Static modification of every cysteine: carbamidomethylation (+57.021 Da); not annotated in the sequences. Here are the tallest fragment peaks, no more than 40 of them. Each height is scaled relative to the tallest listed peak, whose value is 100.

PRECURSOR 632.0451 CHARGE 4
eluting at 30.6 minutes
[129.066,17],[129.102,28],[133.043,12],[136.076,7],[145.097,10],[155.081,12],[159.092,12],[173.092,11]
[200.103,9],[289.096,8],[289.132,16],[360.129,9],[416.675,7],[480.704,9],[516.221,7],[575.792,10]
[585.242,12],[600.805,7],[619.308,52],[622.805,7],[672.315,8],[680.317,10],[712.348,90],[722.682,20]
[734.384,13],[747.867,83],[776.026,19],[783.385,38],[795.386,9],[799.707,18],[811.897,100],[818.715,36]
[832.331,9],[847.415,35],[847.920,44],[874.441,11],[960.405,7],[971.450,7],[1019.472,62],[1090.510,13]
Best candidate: AGACKPSCAGAAWSARGAPLCSYR
How sure: 0.99
Mass error: -0.4 ppm; Intensity explained: 86%; Bond coverage: 15 of 23
Peaks accounted for:
- y4, 585.242
- y6, 795.386
- y10++, 575.792
- y11++, 619.308
- y12++, 712.348
- y13++, 747.867
- y14++, 783.385
- y15++, 811.897
- y16++, 847.415
- y19++, 1019.472
- y20+++, 722.682
- y21+++, 776.026
- y22+++, 799.707
- y23+++, 818.715
- b2, 129.066
- b3, 200.103
- b4, 360.129
- b7, 672.315
- b8++, 416.675
- b10, 960.405
- b10++, 480.704
- b11++, 516.221
- y5-H2O, 680.317
- internal-GAC, 289.096
- internal-CK, 289.132
- imm(C(cam)), 133.043
- imm(Y), 136.076
- imm(W), 159.092
- y16++ isotope, 847.920

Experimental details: Sample conditions: run type: standard. For these spectra the fragmentation method was HCD. The peptides are synthetic standards.